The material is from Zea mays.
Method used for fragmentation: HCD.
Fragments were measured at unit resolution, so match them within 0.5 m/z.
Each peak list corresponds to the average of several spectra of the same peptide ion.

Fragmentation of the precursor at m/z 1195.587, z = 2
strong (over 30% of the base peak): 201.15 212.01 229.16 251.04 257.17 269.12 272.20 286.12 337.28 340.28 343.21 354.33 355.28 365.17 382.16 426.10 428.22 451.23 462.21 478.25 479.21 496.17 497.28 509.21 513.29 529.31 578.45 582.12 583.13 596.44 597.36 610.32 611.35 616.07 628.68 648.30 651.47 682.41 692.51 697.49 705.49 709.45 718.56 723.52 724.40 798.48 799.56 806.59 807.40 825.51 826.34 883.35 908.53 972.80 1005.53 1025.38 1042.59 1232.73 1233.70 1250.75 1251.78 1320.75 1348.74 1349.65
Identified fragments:
mz,ion
343.21,y3+
611.35,y5+
1251.78,y13+
1348.74,y14+
718.56,y15++
229.16,b2+
610.32,b6+
1042.59,b10+
513.29,y5-H3PO4+
697.49,y7-H3PO4+
1250.75,y14-H3PO4+
201.15,a2+
825.51,y17++ or b8-NH3+
First choice: DLPNGLMTISPGSSGPAALST[+79.9663]PVK (95%); DLPNGLMTISPGSSGPAALS[+79.9663]TPVK (5%)
PTMs: phosphorylation on T21 | Formula: C100H169N26O37PS | Share of listed intensity explained: 22% | Bond coverage: 7 of 23 | Residues the ladder does not order: D1-L2, P3-L6, M7-I9, G12-L19, S20-T21, P22-K24